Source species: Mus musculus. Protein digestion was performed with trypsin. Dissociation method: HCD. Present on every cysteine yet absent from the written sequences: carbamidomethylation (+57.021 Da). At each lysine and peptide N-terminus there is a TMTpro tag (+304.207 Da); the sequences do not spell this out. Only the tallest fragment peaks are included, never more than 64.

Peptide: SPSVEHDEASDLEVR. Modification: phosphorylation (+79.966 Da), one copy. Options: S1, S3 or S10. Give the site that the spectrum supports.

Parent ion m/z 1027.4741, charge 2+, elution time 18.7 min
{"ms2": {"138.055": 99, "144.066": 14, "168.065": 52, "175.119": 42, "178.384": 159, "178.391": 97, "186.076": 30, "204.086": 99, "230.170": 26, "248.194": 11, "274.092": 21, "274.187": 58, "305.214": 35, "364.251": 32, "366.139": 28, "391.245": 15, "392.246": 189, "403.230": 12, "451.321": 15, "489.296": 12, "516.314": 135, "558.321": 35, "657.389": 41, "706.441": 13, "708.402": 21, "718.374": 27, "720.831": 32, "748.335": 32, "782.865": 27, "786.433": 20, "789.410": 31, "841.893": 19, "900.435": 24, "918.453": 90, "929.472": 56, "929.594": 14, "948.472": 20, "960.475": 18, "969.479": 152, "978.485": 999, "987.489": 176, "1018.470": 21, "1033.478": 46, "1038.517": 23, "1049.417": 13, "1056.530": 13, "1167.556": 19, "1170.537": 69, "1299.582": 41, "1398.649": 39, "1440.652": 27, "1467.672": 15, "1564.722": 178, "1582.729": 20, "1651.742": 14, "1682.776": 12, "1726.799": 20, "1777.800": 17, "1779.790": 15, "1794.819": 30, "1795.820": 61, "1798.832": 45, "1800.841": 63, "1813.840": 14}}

The position is S3, as in SPS(ph)VEHDEASDLEVR. Checked against b_1 at 392.246 and b_2 at 489.296: S3 fits, no fit for S1. On the basis of y_8 at 918.453, y_9 at 1033.478 and y_10 at 1170.537, the site that fits is S3, not S10.

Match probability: 99%
Annotation: 175.119: y_1; 274.187: y_2; 403.230: y_3; 516.314: y_4; 718.374: y_6; 789.410: y_7; 918.453: y_8; 1033.478: y_9; 1170.537: y_10; 1299.582: y_11; 1398.649: y_12; 392.246: b_1; 489.296: b_2; 900.435: y_8-H2O; 1467.672: y_13-H3PO4; 1564.722: y_14-H3PO4; 782.865: y_14-H3PO4++; 558.321: b_3-H3PO4; 657.389: b_4-H3PO4; 786.433: b_5-H3PO4; 1038.517: b_7-H3PO4; 1167.556: b_8-H3PO4; 1440.652: b_11-H3PO4; 720.831: b_11-H3PO4++; 1682.776: b_13-H3PO4; 841.893: b_13-H3PO4++; 364.251: a_1; 978.485: parent-H3PO4++; 1018.470: parent-H2O++; 305.214: intact tag